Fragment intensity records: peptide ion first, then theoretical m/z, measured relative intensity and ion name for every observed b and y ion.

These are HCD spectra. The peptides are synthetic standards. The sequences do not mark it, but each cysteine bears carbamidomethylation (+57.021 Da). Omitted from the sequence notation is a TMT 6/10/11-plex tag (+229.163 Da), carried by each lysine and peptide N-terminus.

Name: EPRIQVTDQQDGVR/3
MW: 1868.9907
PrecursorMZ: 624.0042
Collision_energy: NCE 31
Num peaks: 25
175.119 240 y(1)
274.187 10 y(2)
306.687 100 b(3)^2
331.209 999 y(3)
359.213 519 b(1)
363.229 20 b(4)^2
427.258 40 b(5)^2
446.236 30 y(4)
459.717 10 y(8)^2
476.793 40 b(6)^2
527.316 50 b(7)^2
574.294 30 y(5)
584.830 819 b(8)^2
648.859 70 b(9)^2
702.353 260 y(6)
712.888 50 b(10)^2
756.400 509 y(13)^2
770.402 679 b(11)^2
798.913 140 b(12)^2
817.380 40 y(7)
848.447 80 b(13)^2
918.428 90 y(8)
1017.496 40 y(9)
1145.555 10 y(10)
1258.639 20 y(11)

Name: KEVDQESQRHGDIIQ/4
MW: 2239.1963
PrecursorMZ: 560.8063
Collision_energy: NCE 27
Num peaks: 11
147.076 360 y(1)
260.160 90 y(2)
465.787 50 b(4)^2
520.291 30 b(9)^3
545.293 20 y(5)
565.977 20 b(10)^3
594.337 20 b(6)^2
623.327 539 b(12)^3
661.022 999 b(13)^3
698.716 859 b(14)^3
991.029 20 b(13)^2

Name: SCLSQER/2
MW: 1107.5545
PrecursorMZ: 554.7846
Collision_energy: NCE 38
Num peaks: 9
175.119 999 y(1)
317.202 166 b(1)
477.233 333 b(2)
519.252 166 y(4)
590.317 444 b(3)
677.349 389 b(4)
792.367 111 y(6)
805.408 278 b(5)
934.450 333 b(6)

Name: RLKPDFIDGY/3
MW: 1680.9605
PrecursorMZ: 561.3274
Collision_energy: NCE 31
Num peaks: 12
182.081 316 y(1)
193.639 26 b(1)^2
239.103 210 y(2)
354.130 105 y(3)
428.810 105 b(3)^2
534.850 999 b(5)^2
608.384 342 b(6)^2
614.282 79 y(5)
664.926 237 b(7)^2
722.440 684 b(8)^2
750.951 395 b(9)^2
826.362 53 y(7)

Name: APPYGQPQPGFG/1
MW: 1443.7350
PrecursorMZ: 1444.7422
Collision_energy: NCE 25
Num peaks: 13
301.207 30 b(1)
377.182 60 y(4)
398.260 20 b(2)
602.293 70 y(6)
658.376 60 b(4)
715.398 40 b(5)
730.352 10 y(7)
843.456 440 b(6)
1047.489 20 y(10)
1068.568 280 b(8)
1144.542 999 y(11)
1222.642 20 b(10)
1369.710 60 b(11)

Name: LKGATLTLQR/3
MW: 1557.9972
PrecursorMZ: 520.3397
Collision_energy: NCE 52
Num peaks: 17
175.119 999 y(1)
303.178 120 y(2)
343.254 260 b(1)
350.760 60 b(2)^2
379.270 230 b(3)^2
414.789 579 b(4)^2
416.262 100 y(3)
465.313 639 b(5)^2
517.309 120 y(4)
521.855 170 b(6)^2
572.379 40 b(7)^2
630.393 70 y(5)
731.441 50 y(6)
802.478 40 y(7)
828.571 40 b(4)
859.500 90 y(8)
929.618 40 b(5)

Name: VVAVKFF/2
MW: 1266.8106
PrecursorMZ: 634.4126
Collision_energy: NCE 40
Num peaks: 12
166.086 10 y(1)
313.155 20 y(2)
329.239 999 b(1)
428.307 699 b(2)
478.339 270 b(5)^2
499.344 999 b(3)
551.873 90 b(6)^2
598.413 619 b(4)
670.413 480 y(3)
769.481 260 y(4)
840.518 400 y(5)
939.586 470 y(6)

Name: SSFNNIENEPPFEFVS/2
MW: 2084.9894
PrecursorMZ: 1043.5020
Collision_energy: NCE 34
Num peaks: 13
205.118 20 y(2)
317.202 30 b(1)
404.234 40 b(2)
551.303 50 b(3)
665.346 90 b(4)
725.350 30 y(6)
779.389 270 b(5)
822.403 470 y(7)
892.473 320 b(6)
1021.515 300 b(7)
1135.558 260 b(8)
1264.601 999 b(9)
1361.653 20 b(10)

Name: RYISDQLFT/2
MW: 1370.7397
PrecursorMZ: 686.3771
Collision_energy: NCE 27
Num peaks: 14
120.066 20 y(1)
267.134 130 y(2)
375.229 10 b(4)^2
386.271 10 b(1)
432.742 629 b(5)^2
496.772 350 b(6)^2
508.277 40 y(4)
553.314 769 b(7)^2
626.848 999 b(8)^2
662.419 30 b(3)
864.478 200 b(5)
992.536 140 b(6)
1105.620 250 b(7)
1252.689 20 b(8)

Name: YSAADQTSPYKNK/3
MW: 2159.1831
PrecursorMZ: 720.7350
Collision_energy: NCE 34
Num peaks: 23
376.276 220 y(1)
393.234 330 b(1)
424.292 100 y(3)^2
480.266 170 b(2)
490.319 250 y(2)
551.303 220 b(3)
554.350 799 y(5)^2
597.866 330 y(6)^2
622.340 240 b(4)
648.390 140 y(7)^2
712.419 999 y(8)^2
737.367 869 b(5)
769.933 140 y(9)^2
805.451 110 y(10)^2
835.943 130 b(11)^2
840.970 80 y(11)^2
847.577 80 y(3)
865.425 180 b(6)
884.486 340 y(12)^2
892.965 130 b(12)^2
1053.505 130 b(8)
1107.693 210 y(5)
1194.725 70 y(6)